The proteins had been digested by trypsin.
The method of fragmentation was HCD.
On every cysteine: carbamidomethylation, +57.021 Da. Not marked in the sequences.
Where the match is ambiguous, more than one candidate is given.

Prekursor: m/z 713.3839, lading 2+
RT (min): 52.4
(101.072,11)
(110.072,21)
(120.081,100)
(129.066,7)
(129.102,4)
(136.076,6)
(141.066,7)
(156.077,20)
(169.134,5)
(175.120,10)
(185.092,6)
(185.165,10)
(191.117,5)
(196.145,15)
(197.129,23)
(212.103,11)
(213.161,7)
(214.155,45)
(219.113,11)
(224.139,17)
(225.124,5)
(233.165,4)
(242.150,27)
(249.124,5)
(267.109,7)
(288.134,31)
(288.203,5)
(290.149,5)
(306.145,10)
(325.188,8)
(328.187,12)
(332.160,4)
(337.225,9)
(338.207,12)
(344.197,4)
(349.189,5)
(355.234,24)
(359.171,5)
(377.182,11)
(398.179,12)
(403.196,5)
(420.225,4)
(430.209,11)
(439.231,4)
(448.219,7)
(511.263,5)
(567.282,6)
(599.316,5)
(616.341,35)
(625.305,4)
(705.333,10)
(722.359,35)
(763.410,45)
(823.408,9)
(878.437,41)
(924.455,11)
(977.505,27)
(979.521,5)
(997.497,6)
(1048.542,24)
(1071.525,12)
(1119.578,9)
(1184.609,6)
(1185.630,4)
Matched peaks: imm. F (120.081), a2 (214.155), y6 (722.359), b2 (242.150), b3 (355.234), imm. H (110.072), y1 (156.077), b2-18 (224.139), b3-17 (338.207), y9 (1071.525), y3 (398.179), y8 (924.455), int PN (212.103), a1 (101.072), y6-17 (705.333), b3-18 (337.225), y7 (823.408), int PNL (325.188), y2-17 (267.109), y10 (1184.609), b2-17 (225.124), int FT (249.124), y4 (511.263), y5 (625.305), int PNLN (439.231)
Sequences that fit:
1. QLLFTTPNLNQH (prob. 99%)
Elemental formula: C64H100N18O19
Calculated mass: 1424.7412 Da
Share of listed intensity explained: 49%
Cleavages seen: 9 of 11
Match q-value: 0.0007
Measured neutral mass: 1424.753 Da
Cleavage: one end was not made by the enzyme
Order not fixed by the main ion series: Q1-L2, N10-Q11